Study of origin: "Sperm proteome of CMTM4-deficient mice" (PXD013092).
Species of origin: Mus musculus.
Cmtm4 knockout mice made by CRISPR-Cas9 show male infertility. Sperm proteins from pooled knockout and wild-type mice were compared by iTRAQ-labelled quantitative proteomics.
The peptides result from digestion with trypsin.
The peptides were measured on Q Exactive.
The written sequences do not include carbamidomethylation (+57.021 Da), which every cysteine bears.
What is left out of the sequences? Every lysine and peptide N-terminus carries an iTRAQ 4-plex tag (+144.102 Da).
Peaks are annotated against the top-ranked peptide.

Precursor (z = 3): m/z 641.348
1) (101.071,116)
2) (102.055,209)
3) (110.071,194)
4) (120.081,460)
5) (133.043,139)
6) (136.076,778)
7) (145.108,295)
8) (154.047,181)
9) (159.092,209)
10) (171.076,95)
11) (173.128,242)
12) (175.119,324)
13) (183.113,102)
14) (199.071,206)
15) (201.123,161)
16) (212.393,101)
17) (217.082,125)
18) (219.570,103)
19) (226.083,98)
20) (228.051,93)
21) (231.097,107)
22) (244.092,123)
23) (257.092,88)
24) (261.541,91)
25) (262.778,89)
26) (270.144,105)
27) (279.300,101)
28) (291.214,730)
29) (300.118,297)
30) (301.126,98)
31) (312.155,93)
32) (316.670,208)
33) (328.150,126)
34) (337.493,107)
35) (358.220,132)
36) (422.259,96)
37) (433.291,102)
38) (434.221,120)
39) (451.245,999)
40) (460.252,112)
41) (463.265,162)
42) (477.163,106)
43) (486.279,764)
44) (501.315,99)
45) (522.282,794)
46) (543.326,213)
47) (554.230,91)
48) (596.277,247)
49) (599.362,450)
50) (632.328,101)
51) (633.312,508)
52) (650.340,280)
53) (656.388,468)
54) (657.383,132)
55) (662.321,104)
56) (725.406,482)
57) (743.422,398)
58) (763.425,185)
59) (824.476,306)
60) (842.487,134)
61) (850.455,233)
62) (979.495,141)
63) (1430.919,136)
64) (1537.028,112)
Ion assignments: 101.071: immonium Q, 102.055: immonium E, 133.043: immonium C(cam), 145.108: tag ion, 173.128: internal-VT-CO, 183.113: internal-VT-H2O, 199.071: internal-ES-H2O, 201.123: internal-VT, 217.082: internal-ES, 231.097: internal-TE, 291.214: y1, 358.220: b2, 434.221: y2-NH3, 451.245: y2, 486.279: b3, 522.282: y3, 599.362: b4, 632.328: y4-H2O, 633.312: y4-NH3, 650.340: y4, 656.388: b5, 725.406: b6-H2O, 743.422: b6, 763.425: y5, 824.476: b7-H2O, 842.487: b7, 850.455: y6, 979.495: y7
Hits:
1. VNQIGSVTESLQACK: low, 50%
2. VNQIGSVTESIQACK: low, 50%
The sequence fits with Ile and with Leu.
Neutral mass: 1921.022 Da